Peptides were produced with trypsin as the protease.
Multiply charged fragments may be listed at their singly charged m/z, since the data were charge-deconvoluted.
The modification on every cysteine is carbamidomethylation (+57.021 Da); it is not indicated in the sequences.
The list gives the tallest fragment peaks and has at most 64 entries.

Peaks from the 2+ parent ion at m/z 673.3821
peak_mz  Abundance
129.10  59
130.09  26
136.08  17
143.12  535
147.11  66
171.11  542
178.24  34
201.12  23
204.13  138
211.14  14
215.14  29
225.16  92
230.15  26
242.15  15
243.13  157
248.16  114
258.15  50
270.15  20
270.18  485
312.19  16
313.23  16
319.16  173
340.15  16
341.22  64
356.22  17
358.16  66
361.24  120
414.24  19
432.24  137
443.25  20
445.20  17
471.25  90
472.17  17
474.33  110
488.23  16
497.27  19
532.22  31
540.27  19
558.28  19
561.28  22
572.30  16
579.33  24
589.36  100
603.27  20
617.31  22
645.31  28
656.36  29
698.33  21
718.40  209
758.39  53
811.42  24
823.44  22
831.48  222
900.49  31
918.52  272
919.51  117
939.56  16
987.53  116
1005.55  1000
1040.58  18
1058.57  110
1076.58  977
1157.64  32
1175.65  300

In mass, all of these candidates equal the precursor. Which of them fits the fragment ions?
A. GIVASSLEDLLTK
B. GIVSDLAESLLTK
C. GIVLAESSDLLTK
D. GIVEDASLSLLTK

A.

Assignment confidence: secure, 99%
Annotation: y1 at 147.11; y2 at 248.16; y3 at 361.24; y4 at 474.33; y5 at 589.36; y6 at 718.40; y7 at 831.48; y8 at 918.52; y9 at 1005.55; y10 at 1076.58; y11 at 1175.65; b2 at 171.11; b3 at 270.18; b4 at 341.22; y1-H2O at 129.10; y1-NH3 at 130.09; y2-H2O at 230.15; y9-H2O at 987.53; y10-H2O at 1058.57; y11-H2O at 1157.64; y11-H2O^2+ at 579.33; b6-H2O at 497.27; a2 at 143.12; int SL at 201.12; int LT at 215.14; int LE at 243.13; int VAS at 258.15; int LED-H2O at 340.15; int LED at 358.16; int DLLT at 443.25; int LEDL at 471.25